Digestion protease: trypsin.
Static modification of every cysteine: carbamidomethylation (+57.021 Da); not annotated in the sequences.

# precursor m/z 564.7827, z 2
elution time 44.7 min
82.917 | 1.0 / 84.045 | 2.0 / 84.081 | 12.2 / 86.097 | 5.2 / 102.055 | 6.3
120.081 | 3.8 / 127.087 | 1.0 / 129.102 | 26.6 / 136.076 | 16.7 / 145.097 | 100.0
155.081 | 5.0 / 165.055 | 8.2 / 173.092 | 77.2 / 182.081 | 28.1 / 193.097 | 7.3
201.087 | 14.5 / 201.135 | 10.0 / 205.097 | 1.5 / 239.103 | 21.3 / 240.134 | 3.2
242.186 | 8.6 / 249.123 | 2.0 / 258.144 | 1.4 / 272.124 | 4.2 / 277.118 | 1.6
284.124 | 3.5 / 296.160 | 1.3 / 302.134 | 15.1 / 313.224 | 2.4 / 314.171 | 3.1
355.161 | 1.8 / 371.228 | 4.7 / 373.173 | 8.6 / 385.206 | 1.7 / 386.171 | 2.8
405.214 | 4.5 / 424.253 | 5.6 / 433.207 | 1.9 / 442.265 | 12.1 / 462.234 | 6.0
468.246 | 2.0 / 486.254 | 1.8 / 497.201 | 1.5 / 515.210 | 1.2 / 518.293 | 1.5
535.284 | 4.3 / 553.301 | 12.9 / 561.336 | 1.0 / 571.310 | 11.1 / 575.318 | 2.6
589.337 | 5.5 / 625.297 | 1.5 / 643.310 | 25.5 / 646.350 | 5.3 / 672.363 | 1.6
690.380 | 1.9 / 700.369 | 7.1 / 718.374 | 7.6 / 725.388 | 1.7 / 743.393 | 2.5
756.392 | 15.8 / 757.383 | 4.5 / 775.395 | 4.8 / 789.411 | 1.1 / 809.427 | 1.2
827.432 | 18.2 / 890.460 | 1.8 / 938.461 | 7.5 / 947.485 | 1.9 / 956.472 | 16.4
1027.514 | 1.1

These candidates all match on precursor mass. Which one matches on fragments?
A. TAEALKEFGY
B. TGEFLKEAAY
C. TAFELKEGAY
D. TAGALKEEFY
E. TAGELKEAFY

Best fit: A

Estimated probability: 99%
Explained peaks: 145.097 (a2), 173.092 (b2), 182.081 (y1), 643.310 (y5), 239.103 (y2), 827.432 (y7), 136.076 (immonium Y), 956.472 (y8), 756.392 (y6), 302.134 (b3), 201.087 (int(AE)), 84.081 (immonium K-NH3), 442.265 (int(EALK)), 242.186 (int(LK)), 373.173 (b4), 938.461 (y8-H2O), 102.055 (immonium E), 462.234 (int(KEFG)), 86.097 (immonium L/I), 155.081 (b2-H2O), 371.228 (int(LKE)), 405.214 (y7-H2O++), 272.124 (int(AEA)), 120.081 (immonium F), 284.124 (b3-H2O), 240.134 (int(KE-H2O)), 314.171 (int(EAL)), 386.171 (y3), 743.393 (b7), 313.224 (int(ALK)), 84.045 (immonium E-H2O), 249.123 (int(EF-CO)), 468.246 (b5-H2O), 947.485 (b9), 486.254 (b5), 890.460 (b8), 355.161 (b4-H2O), 725.388 (b7-H2O), 385.206 (int(AEAL)), 277.118 (int(EF)), 497.201 (y4-H2O), 625.297 (y5-H2O), 205.097 (int(FG)), 258.144 (int(KE)), 296.160 (int(EAL-H2O)), 809.427 (y7-H2O), 515.210 (y4), 1027.514 (y9)